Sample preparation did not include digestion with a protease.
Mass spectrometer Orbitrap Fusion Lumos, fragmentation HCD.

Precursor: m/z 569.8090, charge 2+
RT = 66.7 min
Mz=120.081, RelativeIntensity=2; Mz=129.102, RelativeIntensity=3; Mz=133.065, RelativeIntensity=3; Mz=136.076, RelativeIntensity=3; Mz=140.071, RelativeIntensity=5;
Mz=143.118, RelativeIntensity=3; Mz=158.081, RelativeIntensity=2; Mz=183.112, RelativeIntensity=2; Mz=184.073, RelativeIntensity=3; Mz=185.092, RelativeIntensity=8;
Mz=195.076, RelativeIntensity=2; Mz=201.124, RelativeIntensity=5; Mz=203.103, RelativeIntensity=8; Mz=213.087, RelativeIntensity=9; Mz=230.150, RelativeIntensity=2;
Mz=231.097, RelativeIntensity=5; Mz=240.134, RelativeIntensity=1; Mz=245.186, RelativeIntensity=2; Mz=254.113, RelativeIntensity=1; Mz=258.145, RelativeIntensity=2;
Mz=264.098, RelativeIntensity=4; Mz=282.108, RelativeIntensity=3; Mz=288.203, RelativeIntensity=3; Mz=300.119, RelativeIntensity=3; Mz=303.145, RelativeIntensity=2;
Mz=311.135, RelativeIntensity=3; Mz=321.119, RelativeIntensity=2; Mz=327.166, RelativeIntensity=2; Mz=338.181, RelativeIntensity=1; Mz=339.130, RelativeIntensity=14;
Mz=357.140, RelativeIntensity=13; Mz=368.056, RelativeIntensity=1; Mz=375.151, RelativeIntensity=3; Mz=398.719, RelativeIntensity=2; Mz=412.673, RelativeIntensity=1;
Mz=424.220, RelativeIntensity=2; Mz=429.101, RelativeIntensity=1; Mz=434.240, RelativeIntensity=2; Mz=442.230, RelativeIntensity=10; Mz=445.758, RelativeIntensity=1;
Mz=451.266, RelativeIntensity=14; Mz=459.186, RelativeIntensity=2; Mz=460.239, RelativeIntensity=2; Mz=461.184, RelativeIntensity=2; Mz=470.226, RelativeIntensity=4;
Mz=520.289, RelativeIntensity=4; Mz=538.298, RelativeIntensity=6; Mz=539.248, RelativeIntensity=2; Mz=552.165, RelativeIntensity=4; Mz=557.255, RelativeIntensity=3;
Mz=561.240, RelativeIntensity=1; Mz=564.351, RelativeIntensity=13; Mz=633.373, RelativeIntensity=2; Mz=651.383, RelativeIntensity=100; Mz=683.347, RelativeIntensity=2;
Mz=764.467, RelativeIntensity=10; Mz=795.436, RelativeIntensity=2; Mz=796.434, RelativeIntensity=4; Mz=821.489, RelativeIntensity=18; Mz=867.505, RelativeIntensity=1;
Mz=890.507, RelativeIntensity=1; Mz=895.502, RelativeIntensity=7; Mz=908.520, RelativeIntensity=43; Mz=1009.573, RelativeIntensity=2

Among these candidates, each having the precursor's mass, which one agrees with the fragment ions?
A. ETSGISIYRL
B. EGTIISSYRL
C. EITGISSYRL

A, ETSGISIYRL.

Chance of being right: 99%
Peak assignments:
y2 288.203
y3 451.266
y4 564.351
y5 651.383
y6 764.467
y7 821.489
y8 908.520
y9 1009.573
b2 231.097
b4 375.151
y3-NH3 434.240
y5-H2O 633.373
y8-H2O 890.507
y8-H2O^2 445.758
b2-H2O 213.087
b3-H2O 300.119
b4-H2O 357.140
b5-H2O 470.226
b6-H2O 557.255
a2 203.103
int IS-H2O 183.112
int IS 201.124
int SGI-H2O 240.134
int SGI 258.145
int SIYR 520.289
imm. Y 136.076